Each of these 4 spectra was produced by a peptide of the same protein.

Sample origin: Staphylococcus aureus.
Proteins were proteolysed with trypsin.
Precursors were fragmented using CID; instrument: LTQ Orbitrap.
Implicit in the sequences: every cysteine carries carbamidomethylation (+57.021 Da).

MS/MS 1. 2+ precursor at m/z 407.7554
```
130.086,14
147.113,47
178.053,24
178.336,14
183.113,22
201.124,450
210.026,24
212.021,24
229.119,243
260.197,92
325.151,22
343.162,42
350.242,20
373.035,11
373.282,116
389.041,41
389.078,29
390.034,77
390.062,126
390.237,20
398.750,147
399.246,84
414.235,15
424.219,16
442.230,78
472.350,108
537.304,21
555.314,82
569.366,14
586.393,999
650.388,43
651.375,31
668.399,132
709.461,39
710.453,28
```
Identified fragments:
586.39	y_5
201.12	a_2
229.12	b_2
398.75	p-H2O 2+
668.40	b_6
373.28	y_3
472.35	y_4
260.20	y_2
399.25	p-NH3 2+
555.31	b_5
442.23	b_4
147.11	y_1
650.39	b_6-H2O
343.16	b_3
651.38	b_6-NH3
325.15	b_3-H2O
537.30	b_5-H2O
350.24	y_6 2+
424.22	b_4-H2O
414.24	a_4
130.09	y_1-NH3
569.37	y_5-NH3
Candidates, best first:
* DLNVIIK (99%)

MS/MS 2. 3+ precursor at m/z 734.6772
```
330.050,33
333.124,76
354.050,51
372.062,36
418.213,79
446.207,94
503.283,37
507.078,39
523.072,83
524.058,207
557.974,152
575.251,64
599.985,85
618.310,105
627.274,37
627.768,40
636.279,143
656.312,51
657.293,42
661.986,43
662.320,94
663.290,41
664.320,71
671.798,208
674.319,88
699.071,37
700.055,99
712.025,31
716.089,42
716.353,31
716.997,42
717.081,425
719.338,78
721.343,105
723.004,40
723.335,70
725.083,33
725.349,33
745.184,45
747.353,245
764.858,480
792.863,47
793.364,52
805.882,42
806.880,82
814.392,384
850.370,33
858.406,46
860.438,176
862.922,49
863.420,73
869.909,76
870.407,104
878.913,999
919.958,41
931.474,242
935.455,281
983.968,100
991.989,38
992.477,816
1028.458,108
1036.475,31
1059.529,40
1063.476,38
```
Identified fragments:
878.91	y_15 2+
992.48	y_17 2+
764.86	y_13 2+
814.39	y_14 2+
935.46	y_16 2+
747.35	y_6
931.47	y_8
671.80	b_12 2+
860.44	y_7
636.28	b_11 2+
1028.46	b_18 2+
618.31	y_5
721.34	y_12 2+
870.41	y_15-NH3 2+
983.97	y_17-NH3 2+
446.21	b_4
662.32	y_17 3+ isotope
674.32	b_6
418.21	a_4
719.34	b_13-H2O 2+
333.12	b_3
869.91	y_15-H2O 2+
664.32	y_11 2+
575.25	b_5
793.36	b_14 2+ isotope
656.31	b_6-H2O
792.86	b_14 2+
661.99	y_17 3+
805.88	y_14-NH3 2+
657.29	b_6-NH3
663.29	b_12-NH3 2+
627.77	b_11-NH3 2+
1059.53	y_9
503.28	y_4
627.27	b_11-H2O 2+
850.37	b_15 2+
Candidates, best first:
* SMNIEVSNHMQALEDDQIK (99%)

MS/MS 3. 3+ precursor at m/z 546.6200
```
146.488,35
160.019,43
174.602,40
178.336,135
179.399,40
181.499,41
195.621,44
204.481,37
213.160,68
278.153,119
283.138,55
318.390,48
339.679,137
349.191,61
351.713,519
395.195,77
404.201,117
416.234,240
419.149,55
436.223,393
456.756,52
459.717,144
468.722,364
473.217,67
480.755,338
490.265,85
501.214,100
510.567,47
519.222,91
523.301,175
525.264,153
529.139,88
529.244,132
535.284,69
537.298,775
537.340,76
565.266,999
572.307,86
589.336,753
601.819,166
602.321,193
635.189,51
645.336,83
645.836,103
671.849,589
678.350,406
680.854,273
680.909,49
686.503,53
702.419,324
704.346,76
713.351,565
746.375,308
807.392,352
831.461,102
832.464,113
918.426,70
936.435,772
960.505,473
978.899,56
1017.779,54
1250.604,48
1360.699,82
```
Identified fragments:
565.27	y_5
936.44	y_8
589.34	b_5
713.35	y_12 2+
960.51	b_8
678.35	y_6
436.22	y_4
468.72	y_8 2+
807.39	y_7
702.42	b_6
525.26	y_9 2+
459.72	y_8-H2O 2+
339.68	y_6 2+
278.15	y_2
404.20	y_7 2+
831.46	b_7
572.31	b_5-NH3
490.27	b_4
1360.70	b_12
395.20	y_7-H2O 2+
704.35	y_12-H2O 2+
918.43	y_8-H2O
213.16	b_2
349.19	y_3
283.14	y_5 2+
Candidates, best first:
* VIYNVIEEIESAMK (99%)

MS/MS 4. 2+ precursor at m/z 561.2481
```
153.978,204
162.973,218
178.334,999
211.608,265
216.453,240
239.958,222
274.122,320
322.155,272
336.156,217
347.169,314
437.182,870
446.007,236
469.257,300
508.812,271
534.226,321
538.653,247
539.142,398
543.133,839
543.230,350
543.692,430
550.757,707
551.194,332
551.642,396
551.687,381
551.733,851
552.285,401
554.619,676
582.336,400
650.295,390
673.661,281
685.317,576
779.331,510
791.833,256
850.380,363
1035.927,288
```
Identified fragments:
437.18	y_3
685.32	b_7
779.33	y_6
650.30	y_5
850.38	y_7
322.16	y_2
Candidates, best first:
* AAEAENVDM[Oxidation]R (99%)

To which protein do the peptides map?
Translation initiation factor IF-2 (infB, P65133).

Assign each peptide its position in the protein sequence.
SMNIEVSNHMQALEDDQIK (26-44), DLNVIIK (506-512), AAEAENVDMR (575-584), VIYNVIEEIESAMK (588-601).

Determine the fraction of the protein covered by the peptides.
Of the 705 residues in the protein, the peptides cover 50, or 7%.